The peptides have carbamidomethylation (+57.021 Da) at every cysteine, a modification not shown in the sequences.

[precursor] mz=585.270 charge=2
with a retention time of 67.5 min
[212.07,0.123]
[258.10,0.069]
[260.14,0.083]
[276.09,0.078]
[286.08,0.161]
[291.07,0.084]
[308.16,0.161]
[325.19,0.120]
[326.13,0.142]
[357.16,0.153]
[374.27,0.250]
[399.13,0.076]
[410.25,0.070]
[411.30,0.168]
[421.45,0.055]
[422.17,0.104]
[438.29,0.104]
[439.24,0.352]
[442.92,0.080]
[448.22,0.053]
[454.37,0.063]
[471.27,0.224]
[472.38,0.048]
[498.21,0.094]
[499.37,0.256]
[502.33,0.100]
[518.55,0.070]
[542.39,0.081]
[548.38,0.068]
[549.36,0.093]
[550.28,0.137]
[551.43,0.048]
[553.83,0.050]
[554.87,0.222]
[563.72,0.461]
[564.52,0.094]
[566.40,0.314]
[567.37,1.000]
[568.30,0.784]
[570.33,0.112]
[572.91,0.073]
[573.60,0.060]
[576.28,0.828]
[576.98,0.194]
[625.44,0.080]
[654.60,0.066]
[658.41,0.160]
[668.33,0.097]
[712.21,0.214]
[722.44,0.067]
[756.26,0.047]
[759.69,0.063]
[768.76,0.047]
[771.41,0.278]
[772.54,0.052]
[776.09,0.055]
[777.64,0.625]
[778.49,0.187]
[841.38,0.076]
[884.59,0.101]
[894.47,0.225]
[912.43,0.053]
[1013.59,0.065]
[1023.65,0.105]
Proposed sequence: [Carbamyl]-LTAEYTGDEK
Match confidence: 80%
Next best: -
Precursor neutral mass: 1168.525 Da
Labelled peaks: y2 = 276.09, y7^2+ = 421.45, y4 = 448.22, y5 = 549.36, precursor-18^2+ = 576.28, y6 = 712.21, b6 = 722.44, y7 = 841.38, b8 = 894.47, y8 = 912.43, y9 = 1013.59

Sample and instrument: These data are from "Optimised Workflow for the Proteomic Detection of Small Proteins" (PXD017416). Species: Bacillus subtilis subsp. subtilis str. 168. Proteolysis was carried out with trypsin. Spectra were acquired by CID fragmentation. Low-resolution MS/MS; allow 0.5 m/z on fragment masses.